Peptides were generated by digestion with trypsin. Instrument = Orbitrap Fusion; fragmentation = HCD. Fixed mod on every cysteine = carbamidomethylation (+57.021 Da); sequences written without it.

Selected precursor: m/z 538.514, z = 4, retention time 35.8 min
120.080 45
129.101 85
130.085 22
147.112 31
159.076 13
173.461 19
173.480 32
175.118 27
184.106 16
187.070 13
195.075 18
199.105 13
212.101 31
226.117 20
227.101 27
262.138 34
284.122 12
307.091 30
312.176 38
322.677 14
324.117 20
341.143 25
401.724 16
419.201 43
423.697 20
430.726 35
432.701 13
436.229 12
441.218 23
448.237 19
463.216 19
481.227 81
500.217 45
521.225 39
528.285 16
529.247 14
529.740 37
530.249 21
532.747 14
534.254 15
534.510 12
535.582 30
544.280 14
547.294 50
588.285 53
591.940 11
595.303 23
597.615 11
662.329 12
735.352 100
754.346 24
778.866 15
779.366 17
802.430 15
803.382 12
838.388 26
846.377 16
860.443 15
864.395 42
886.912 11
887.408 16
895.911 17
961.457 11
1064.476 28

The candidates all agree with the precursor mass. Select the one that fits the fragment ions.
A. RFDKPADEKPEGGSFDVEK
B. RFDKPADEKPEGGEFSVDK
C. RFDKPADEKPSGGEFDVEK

Answer B: RFDKPADEKPEGGEFSVDK.

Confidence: firm, 99%
Peak labels: immonium F = 120.080 | y1-H2O = 129.101 | y1-NH3 = 130.085 | y1 = 147.112 | y2 = 262.138 | int. PAD = 284.122 | b5^2 = 322.677 | int. PEGG = 341.143 | b3 = 419.201 | y4 = 448.237 | int. EFSV = 463.216 | y10^2 = 532.747 | parent-NH3^4 = 534.254 | parent-NH3^4 M+1 = 534.510 | y15^3 = 535.582 | b9^2 = 544.280 | b4 = 547.294 | y11-NH3^2 = 588.285 | y5 = 595.303 | b16^3 = 597.615 | y14^2 = 754.346 | b14^2 = 778.866 | b14^2 M+1 = 779.366 | y8 = 838.388 | b16-H2O^2 = 886.912 | b16-NH3^2 = 887.408 | b16^2 = 895.911 | y10 = 1064.476